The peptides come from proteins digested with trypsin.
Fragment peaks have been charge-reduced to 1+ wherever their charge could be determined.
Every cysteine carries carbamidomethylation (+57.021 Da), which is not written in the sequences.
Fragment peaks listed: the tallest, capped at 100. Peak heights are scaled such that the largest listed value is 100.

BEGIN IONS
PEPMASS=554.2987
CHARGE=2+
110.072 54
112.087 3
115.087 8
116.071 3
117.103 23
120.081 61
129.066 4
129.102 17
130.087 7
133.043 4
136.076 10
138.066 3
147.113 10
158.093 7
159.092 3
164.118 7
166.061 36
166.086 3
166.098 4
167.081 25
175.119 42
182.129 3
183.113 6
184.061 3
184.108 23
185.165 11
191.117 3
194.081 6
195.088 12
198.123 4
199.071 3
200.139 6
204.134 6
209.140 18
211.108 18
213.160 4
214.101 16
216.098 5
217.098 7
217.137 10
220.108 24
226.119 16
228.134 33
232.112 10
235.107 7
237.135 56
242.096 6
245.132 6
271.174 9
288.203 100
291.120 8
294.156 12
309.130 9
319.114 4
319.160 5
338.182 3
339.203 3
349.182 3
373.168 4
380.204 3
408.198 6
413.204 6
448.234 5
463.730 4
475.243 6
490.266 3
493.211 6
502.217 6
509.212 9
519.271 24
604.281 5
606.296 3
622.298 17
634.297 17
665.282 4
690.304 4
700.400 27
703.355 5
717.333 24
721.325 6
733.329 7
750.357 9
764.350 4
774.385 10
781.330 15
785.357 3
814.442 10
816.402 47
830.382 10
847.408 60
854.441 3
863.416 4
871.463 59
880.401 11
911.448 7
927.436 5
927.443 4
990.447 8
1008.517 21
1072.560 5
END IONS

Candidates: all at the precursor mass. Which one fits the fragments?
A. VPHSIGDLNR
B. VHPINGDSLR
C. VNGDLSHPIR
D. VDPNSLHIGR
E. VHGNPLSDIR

E, that is, VHGNPLSDIR. How many b and y ions match? 2 for A, 6 for B, 3 for C, 2 for D and 10 for E.

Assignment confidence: firm, 99%
Ion assignments:
ion	m/z
imm(H)	110.072
imm(R-NH3)	112.087
y1-NH3	158.093
y1	175.119
a2	209.140
b2	237.135
y2-NH3	271.174
y2	288.203
b3	294.156
internal-HGN	309.130
a4	380.204
b4	408.198
internal-PLSD	413.204
y4	490.266
y6	700.400
y7	814.442
y8-NH3	854.441
y8	871.463
y9	1008.517